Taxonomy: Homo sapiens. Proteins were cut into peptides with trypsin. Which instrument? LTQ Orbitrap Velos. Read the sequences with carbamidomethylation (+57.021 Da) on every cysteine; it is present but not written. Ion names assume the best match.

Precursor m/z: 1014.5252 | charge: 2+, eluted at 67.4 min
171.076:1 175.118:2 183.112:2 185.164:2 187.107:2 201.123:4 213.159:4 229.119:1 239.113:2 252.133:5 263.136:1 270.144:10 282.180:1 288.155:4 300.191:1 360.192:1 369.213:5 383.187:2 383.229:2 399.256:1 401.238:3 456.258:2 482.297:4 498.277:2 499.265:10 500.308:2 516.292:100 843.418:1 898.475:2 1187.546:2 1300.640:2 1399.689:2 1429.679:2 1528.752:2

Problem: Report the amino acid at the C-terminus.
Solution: R (arginine).

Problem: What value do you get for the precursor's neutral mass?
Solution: Taking the proton mass 1.00728 off the m/z and then multiplying by 2 gives 2027.036 Da.

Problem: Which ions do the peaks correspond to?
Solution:
y1+: 175.118
y4+: 516.292
y8+: 898.475
y10+: 1187.546
y11+: 1300.640
y12+: 1429.679
y13+: 1528.752
b2+: 201.123
b3+: 288.155
b5+: 500.308
y4-NH3+: 499.265
b2-H2O+: 183.112
b3-H2O+: 270.144
b4-H2O+: 369.213
b5-H2O+: 482.297
VL-CO internal: 185.164
SV internal: 187.107
VL internal: 213.159
VE internal: 229.119
SVL-H2O internal: 282.180
SVL internal: 300.191
SVLV internal: 399.256
TSVL internal: 401.238

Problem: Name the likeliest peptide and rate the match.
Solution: VTSVLVELECPGLDPPFR
Probability correct: 99%

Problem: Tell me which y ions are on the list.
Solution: y1, y4, y8, y10, y11, y12 and y13.

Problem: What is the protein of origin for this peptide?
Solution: Gremlin-2 (GREM2, Q9H772), residues 128 to 145.

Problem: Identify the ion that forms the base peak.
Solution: The ion y4+ accounts for m/z 516.292: the last 4 residues (PPFR), charge 1+.

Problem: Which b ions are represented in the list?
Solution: b2, b3 and b5.